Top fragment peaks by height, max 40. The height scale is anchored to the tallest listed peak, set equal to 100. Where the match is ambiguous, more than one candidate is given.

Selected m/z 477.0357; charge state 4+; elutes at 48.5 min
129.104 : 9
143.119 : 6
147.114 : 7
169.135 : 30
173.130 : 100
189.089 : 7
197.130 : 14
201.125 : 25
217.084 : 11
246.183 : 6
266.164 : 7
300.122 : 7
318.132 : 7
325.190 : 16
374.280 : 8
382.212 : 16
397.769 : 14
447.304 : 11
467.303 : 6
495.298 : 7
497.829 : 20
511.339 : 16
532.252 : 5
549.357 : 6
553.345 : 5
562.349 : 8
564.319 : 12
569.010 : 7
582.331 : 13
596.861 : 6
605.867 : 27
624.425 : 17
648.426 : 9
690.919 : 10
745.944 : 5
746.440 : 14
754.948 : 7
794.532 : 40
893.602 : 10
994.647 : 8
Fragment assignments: y1 +K 147.114 | y2 +V 246.183 | y3 +K 374.280 | y4 +H 511.339 | y5 +L 624.425 | y7 +GI 794.532 | y7^2 397.769 | y8 +V 893.602 | y8^2 447.304 | y9 +T 994.647 | y9^2 497.829 | y10^2 +E 562.349 | y11^2 +S 605.867 | y13^2 +GL 690.919 | y14^2 +Q 754.948 | y16^3 +PV 569.010 | b2 +SL 201.125 | b6 582.331 | y1-H2O 129.104 | y10-H2O^2 553.345 | y11-H2O^2 596.861 | y14-H2O^2 745.944 | y14-NH3^2 746.440 | b6-H2O 564.319 | a2 173.130 | PV-CO internal 169.135 | SE-CO internal 189.089 | PV internal 197.130 | SE internal 217.084 | HK internal 266.164 | SET-H2O internal 300.122 | SET internal 318.132 | PVQ internal 325.190 | PVQG internal 382.212 | PVQGL internal 495.298
Interpretation: SLPVQGLSETVGILHKVK
Conf.: 0.99
Modifications: none
Monoisotopic mass: 1904.1095 Da
Error: +2.2 ppm
Backbone bonds with an ion: 14 of 17
Protein: GRAM domain-containing protein 2B (GRAMD2B, Q96HH9)

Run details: Sample: Homo sapiens. Digest: trypsin. Fragmentation technique: HCD.